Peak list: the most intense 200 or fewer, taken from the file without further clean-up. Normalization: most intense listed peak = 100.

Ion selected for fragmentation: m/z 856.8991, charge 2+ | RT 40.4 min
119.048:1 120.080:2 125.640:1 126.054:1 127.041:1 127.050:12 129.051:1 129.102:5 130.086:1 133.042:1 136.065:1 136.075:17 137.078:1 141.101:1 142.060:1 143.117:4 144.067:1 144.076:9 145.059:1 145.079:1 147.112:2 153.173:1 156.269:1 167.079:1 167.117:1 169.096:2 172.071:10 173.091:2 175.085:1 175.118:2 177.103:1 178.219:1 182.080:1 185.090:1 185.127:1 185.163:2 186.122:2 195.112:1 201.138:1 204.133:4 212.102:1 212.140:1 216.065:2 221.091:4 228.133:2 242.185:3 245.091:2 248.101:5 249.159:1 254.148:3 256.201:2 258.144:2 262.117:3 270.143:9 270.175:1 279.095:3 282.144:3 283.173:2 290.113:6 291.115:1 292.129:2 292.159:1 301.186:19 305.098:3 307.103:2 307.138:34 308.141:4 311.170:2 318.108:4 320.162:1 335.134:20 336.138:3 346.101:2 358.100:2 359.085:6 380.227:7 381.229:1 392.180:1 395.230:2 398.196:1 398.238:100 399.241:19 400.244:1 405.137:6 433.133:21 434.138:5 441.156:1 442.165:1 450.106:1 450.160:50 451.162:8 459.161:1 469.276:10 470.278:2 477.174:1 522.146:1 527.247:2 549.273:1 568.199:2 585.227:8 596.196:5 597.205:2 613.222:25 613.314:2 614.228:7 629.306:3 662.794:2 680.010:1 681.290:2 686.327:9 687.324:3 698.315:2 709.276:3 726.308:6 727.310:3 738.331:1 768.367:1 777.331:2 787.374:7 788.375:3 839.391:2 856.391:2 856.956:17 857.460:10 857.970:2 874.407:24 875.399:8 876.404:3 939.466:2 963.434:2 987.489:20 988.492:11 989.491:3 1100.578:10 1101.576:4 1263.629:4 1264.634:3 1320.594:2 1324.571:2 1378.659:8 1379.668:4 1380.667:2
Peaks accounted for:
- y1+, 147.11
- y2+, 204.13
- y3+, 301.19
- y4+, 398.24
- y5+, 469.28
- y6+, 629.31
- y7+, 686.33
- y8+, 787.37
- y9+, 874.41
- y10+, 987.49
- y11+, 1100.58
- y12+, 1263.63
- y13+, 1378.66
- b1+, 172.07
- b2+, 335.13
- b3+, 450.16
- b4+, 613.22
- b5+, 726.31
- b6+, 839.39
- y1-H2O+, 129.10
- y1-NH3+, 130.09
- y2-H2O+, 186.12
- y3-H2O+, 283.17
- y4-H2O+, 380.23
- b2-NH3+, 318.11
- b3-NH3+, 433.13
- b4-NH3+, 596.20
- b5-NH3+, 709.28
- a1+, 144.08
- a2+, 307.14
- a4+, 585.23
- a5+, 698.32
- int AP-CO, 141.10
- int PP-CO, 167.12
- int AP, 169.10
- int PP, 195.11
- int YD, 279.10
- int DYI, 392.18
- imm(C(cam)), 133.04
- imm(Y), 136.08
- imm(Y) 13C, 137.08
- a1+ 13C, 145.08
- a2+ 13C, 308.14
- b2+ 13C, 336.14
- y4-H2O+ 13C, 381.23
- y4+ 13C, 399.24
- y4+ 13C2, 400.24
- b3-NH3+ 13C, 434.14
- b3+ 13C, 451.16
- y5+ 13C, 470.28
- b4-NH3+ 13C, 597.21
- b4+ 13C, 614.23
- y7+ 13C, 687.32
- b5+ 13C, 727.31
- y8+ 13C, 788.38
- y10+ 13C, 988.49
- y10+ 13C2, 989.49
- y11+ 13C, 1101.58
- y12+ 13C, 1264.63
- y13+ 13C, 1379.67
- y13+ 13C2, 1380.67
Top candidate: (+57.02)-NYDYILSTGC(+57.02)APPGK
Certainty: 0.80
Competing matches: anything else (0.20)
Neutral mass: 1711.784 Da

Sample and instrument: Sample conditions: material: liver. The digestion used trypsin. The data were collected using HCD fragmentation.